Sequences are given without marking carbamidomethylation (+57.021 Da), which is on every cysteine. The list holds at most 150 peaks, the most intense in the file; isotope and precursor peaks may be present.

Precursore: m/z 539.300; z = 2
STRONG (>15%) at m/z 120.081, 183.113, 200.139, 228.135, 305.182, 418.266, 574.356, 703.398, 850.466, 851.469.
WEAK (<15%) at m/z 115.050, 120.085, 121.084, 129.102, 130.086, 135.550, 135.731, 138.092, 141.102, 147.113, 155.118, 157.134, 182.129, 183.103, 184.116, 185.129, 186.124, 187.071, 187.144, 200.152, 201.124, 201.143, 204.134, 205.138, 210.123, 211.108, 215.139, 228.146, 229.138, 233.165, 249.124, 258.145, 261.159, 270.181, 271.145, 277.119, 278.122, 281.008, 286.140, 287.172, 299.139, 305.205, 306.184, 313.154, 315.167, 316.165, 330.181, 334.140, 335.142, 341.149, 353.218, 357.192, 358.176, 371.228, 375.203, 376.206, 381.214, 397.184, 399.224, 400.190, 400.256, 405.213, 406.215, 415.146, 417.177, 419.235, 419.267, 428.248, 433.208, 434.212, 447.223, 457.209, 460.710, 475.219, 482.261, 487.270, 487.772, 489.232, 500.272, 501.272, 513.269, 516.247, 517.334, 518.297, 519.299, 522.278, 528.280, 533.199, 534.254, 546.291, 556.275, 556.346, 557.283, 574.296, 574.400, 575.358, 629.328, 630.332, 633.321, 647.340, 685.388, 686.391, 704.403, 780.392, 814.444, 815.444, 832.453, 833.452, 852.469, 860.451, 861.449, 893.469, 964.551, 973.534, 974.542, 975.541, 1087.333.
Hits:
- NLFEGVLTGK (high, 99%)
Modifications: none
Chemical formula: C49H80N12O15
Matched intensity: 77%
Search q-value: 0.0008
Protein's organism: Dehalobacter restrictus
Residues whose order the peaks leave open: N1-L2
Peaks accounted for: imm(F) 120.08 | imm(F) M+1 121.08 | y1-H2O 129.10 | y1-NH3 130.09 | y1 147.11 | y2-H2O 186.12 | int EG 187.07 | int LT-CO 187.14 | a2 200.14 | a2 M+1 201.14 | y2 204.13 | y2 M+1 205.14 | b2-H2O 210.12 | b2-NH3 211.11 | int LT 215.14 | b2 228.14 | b2 M+1 229.14 | int LF-CO 233.17 | int FE-CO 249.12 | int LF 261.16 | int GVL 270.18 | int FE 277.12 | int FE M+1 278.12 | int EGV 286.14 | y3-H2O 287.17 | y3 305.18 | y3 M+1 306.18 | int FEG 334.14 | int FEG M+1 335.14 | b3-H2O 357.19 | b3-NH3 358.18 | int GVLT 371.23 | b3 375.20 | b3 M+1 376.21 | int EGVL 399.22 | y4-H2O 400.26 | y4 418.27 | y4 M+1 419.27 | int FEGV 433.21 | int FEGV M+1 434.21 | int LFEG 447.22 | y5 517.33 | y6-H2O 556.35 | y6 574.36 | y6 M+1 575.36 | y7-H2O 685.39 | y7-H2O M+1 686.39 | y7 703.40 | y7 M+1 704.40 | y8-H2O 832.45 | y8-H2O M+1 833.45 | y8 850.47 | y8 M+1 851.47 | y8 M+2 852.47

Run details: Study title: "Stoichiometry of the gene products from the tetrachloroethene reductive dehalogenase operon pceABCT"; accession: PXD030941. Sample organism: Dehalobacter restrictus. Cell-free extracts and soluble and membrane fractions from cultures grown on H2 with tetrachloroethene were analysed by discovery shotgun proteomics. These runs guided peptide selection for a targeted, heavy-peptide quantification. Enzyme used for proteolysis: trypsin. Peptides were fragmented with HCD and the spectra were recorded on Orbitrap Exploris 480.